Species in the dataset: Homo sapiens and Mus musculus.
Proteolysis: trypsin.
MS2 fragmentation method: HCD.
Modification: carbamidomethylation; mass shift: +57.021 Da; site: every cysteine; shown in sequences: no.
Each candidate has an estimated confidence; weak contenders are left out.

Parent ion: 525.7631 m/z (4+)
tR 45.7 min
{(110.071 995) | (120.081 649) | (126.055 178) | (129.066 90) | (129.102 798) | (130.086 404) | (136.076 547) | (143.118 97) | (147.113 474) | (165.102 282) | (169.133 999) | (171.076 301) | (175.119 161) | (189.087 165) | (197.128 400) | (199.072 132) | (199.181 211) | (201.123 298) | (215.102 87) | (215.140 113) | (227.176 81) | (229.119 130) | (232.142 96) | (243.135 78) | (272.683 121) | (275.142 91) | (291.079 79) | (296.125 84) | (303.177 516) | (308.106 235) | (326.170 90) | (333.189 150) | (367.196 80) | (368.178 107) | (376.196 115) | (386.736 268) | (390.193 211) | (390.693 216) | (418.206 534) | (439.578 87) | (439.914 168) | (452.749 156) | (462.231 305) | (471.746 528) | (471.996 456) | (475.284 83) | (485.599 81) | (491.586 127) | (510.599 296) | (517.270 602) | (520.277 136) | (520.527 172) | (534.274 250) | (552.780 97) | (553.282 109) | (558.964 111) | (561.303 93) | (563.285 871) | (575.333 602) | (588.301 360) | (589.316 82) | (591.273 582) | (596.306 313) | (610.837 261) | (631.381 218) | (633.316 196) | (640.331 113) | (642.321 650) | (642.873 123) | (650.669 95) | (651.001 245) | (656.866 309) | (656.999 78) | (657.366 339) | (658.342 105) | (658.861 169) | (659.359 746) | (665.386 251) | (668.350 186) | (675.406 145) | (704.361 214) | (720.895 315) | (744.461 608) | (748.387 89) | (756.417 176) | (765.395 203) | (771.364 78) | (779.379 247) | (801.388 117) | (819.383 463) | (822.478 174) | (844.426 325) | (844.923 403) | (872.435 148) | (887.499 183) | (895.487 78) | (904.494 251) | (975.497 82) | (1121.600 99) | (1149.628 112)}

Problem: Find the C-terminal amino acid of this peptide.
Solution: K (lysine).

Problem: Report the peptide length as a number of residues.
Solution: 19 residues long.

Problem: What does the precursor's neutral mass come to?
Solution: 2099.023 Da, calculated as (m/z − 1.00728) × 4.

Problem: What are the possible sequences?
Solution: {"ESPVSAGHDAYVDLDRQLK": "confident"}

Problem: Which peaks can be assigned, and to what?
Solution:
* 110.07 = immonium H
* 129.10 = y1-18
* 130.09 = y1-17
* 136.08 = immonium Y
* 147.11 = y1
* 189.09 = a2
* 199.07 = b2-18
* 272.68 = y4^2+
* 296.13 = b3-18
* 386.74 = y6^2+
* 471.75 = y17^4+
* 472.00 = y17^4+ M+1
* 491.59 = y12^3+
* 510.60 = y13^3+
* 534.27 = y14^3+
* 563.29 = y15^3+
* 596.31 = y16^3+
* 610.84 = y10^2+
* 668.35 = y11^2+
* 765.40 = y13^2+
* 844.43 = y15^2+
* 844.92 = y15^2+ M+1
* 887.50 = y7
* 1149.63 = y9
Further peaks fit a co-eluting peptide: ILGADTSVDLEETGR (3+), giving y1 175.12, b2 227.18, y2 232.14, y3 333.19, y4 462.23, y5 591.27, b7 658.34, y6 704.36, y7 819.38, b9 872.44